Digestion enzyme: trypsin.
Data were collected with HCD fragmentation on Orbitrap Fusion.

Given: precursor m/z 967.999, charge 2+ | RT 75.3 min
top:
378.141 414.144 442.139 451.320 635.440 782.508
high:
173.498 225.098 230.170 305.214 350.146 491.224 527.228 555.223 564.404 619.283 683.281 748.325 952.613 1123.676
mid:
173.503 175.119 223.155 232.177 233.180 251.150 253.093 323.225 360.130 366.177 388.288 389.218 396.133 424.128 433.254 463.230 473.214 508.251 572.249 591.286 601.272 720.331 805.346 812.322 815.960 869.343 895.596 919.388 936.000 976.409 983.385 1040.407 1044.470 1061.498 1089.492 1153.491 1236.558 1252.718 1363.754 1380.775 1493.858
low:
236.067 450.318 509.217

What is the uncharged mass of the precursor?
1933.983 Da, i.e. (m/z − 1.00728) × 2.

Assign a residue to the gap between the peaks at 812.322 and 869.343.
The gap equals 57.021 and corresponds to glycine (G), which has a residue mass of 57.021.

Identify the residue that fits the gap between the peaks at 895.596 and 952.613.
The residue matching the gap of 57.017 is glycine (G), residue mass 57.021.

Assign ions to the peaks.
- 451.320: y1
- 442.139: b3
- 378.141: b3-CH4SO
- 782.508: y4
- 414.144: a3
- 635.440: y3
- 555.223: b4
- 564.404: y2
- 225.098: int DH-CO
- 491.224: b4-CH4SO
- 619.283: b5-CH4SO
- 527.228: a4
- 683.281: b5
- 1123.676: y8
- 748.325: b6-CH4SO
- 305.214: intact tag
- 952.613: y6
- 253.093: int DH
- 1380.775: y10
- 251.150: int HL
- 976.409: b9-CH4SO
- 812.322: b6
- 508.251: int HLQE
- 936.000: p-CH4SO^2+
- 1252.718: y9
- 1363.754: y10-NH3
- 223.155: int HL-CO
- 1040.407: b9
- 983.385: b8
- 1089.492: b10-CH4SO
- 424.128: b3-H2O
- 805.346: b7-CH4SO
- 366.177: int DHL
- 919.388: b8-CH4SO
- 1153.491: b10
- 895.596: y5
- 1493.858: y11
- 869.343: b7
- 815.960: y12^2+
- 1236.558: b11-CH4SO
- 389.218: int GIFA

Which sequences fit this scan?
(ac)-M(ox)DHLQEGNGIFALK(tmtpro)
Confidence: confident

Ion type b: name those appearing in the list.
b3, b4, b5, b6, b7, b8, b9 and b10.

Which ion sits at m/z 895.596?
Identity of m/z 895.596: y5 - the last 5 residues (IFALK), charge 1+.